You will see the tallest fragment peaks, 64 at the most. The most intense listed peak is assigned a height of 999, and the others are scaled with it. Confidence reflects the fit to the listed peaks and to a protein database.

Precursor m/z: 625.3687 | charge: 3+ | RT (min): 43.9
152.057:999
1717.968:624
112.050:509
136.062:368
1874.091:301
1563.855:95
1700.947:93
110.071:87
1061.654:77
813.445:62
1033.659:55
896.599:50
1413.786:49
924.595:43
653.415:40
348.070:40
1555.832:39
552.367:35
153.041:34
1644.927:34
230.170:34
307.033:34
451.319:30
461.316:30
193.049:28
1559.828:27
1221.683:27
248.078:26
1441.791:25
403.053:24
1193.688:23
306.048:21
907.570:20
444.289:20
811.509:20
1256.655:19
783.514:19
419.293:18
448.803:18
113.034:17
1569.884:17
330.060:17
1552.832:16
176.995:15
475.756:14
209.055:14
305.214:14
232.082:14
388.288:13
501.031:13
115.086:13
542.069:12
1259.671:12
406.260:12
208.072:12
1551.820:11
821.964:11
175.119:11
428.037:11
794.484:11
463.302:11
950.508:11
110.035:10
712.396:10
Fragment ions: imm H (110.071), tag ion (305.214), b5^2 (406.260), y1 (451.319), b1 (461.316), y5^2 (475.756), y2 (552.367), y3 (653.415), b10^2 (712.396), a5 (783.514), b5-NH3 (794.484), b5 (811.509), y4 (813.445), a6 (896.599), b6-NH3 (907.570), b6 (924.595), y5 (950.508), a7 (1033.659), b7 (1061.654), a8 (1193.688), b8 (1221.683), y10 (1413.786), p (1874.091)
Top hit: (tmtpro)-RPPGVLHC(cam)TTK(tmtpro)
Probability correct: 90%
Chemical formula: C70[13C]14H142N20[15N]4O21S
Intensity explained: 24%
Cleavages seen: 7 of 10
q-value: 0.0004
From protein: 2',3'-cyclic-nucleotide 3'-phosphodiesterase (Cnp, P13233)
Residues: 244-254
Neutral mass: 1873.084 Da
Order not fixed by the main ion series: P2-V5

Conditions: The sample under study is from Rattus norvegicus. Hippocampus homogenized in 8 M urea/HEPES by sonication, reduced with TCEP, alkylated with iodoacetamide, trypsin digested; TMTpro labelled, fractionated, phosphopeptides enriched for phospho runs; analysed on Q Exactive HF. The sample: material: hippocampus; time: young adult (8 weeks old at start); extract: phosphopeptide enrichment; tmt mix: ethanol gavage and water gavage rats; fraction: 10. Enzymatic digestion was performed using trypsin. Acquired on Q Exactive HF.